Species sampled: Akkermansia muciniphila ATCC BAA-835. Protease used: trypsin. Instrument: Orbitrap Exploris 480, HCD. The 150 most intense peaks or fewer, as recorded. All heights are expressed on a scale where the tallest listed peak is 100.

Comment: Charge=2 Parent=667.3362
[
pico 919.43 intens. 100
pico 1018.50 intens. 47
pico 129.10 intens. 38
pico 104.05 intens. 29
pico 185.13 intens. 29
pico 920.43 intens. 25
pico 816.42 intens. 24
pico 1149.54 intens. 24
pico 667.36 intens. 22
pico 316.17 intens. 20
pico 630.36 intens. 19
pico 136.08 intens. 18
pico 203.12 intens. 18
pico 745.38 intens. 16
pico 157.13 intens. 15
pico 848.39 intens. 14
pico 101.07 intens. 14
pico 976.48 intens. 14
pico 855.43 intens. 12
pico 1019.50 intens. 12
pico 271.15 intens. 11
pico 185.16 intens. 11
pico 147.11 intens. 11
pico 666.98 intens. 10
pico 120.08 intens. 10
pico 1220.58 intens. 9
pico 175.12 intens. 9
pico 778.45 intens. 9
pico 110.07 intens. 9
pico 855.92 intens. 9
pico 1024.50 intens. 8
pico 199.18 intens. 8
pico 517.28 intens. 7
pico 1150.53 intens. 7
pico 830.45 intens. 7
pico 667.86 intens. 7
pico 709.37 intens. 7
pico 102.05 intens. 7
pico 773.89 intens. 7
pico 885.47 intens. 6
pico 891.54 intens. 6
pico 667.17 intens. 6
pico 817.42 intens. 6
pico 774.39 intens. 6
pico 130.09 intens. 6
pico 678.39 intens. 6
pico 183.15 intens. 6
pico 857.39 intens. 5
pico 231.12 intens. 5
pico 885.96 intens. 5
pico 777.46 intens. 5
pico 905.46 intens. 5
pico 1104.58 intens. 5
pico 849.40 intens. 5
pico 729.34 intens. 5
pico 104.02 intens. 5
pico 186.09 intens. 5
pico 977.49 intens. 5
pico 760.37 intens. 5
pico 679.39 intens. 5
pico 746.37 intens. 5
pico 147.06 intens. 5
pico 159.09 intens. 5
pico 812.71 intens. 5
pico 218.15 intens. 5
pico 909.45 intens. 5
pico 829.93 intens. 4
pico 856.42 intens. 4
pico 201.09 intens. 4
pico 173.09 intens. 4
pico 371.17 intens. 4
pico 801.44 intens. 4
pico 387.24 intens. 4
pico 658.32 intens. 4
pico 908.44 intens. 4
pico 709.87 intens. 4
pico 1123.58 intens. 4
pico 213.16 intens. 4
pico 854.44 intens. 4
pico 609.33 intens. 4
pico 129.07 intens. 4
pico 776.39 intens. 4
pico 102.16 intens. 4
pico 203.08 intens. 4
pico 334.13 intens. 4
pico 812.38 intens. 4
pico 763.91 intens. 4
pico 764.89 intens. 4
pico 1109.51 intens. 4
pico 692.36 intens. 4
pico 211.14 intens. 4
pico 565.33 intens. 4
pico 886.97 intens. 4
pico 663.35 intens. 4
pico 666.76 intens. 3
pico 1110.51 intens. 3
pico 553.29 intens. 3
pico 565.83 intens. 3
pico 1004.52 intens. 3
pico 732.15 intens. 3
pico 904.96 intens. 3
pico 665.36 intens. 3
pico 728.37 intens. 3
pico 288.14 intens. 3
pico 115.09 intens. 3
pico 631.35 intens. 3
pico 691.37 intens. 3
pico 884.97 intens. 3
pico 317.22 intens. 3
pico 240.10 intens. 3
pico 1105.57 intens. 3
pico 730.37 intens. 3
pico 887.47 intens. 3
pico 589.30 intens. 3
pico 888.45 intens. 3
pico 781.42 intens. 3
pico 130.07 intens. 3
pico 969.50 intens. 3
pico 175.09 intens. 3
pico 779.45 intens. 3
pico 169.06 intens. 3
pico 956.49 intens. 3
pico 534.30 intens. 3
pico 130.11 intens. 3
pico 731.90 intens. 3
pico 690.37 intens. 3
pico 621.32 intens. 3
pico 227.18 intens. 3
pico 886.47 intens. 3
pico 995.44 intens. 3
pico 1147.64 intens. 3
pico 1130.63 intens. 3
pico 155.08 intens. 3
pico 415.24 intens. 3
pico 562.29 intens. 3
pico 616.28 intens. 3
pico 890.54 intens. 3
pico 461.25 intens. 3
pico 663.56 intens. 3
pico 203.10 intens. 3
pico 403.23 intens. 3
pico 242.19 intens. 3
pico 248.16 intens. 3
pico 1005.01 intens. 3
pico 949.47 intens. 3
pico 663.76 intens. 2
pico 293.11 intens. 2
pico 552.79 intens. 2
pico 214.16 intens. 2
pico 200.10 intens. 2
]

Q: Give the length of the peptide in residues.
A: Residues: 12.

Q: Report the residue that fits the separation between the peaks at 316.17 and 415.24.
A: Difference 99.07, in line with valine (V) (residue mass 99.07).

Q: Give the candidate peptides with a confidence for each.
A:
  LAMVCADLNVER (0.99)

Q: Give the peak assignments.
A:
imm(E) 102.05
imm(M) 104.05
a2 157.13
internal AM-28 175.09
y1 175.12
b2 185.13
internal AM 203.08
b3 316.17
internal MVC 334.13
a4 387.24
y3 403.23
b4 415.24
y4 517.28
y5 630.36
y6 745.38
y7 816.42
y7 13C 817.42
y8 919.43
y8 13C 920.43
y9 1018.50
y9 13C 1019.50
y10 1149.54
y10 13C 1150.53
y11 1220.58

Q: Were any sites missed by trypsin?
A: No.

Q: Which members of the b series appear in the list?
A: b2, b3 and b4.

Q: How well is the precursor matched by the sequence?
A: Compared with the calculated m/z (667.3338), the error amounts to +3.6 ppm.

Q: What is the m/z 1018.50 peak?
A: At m/z 1018.50 the ion is y9, which denotes the last 9 residues (VCADLNVER), charge 1+.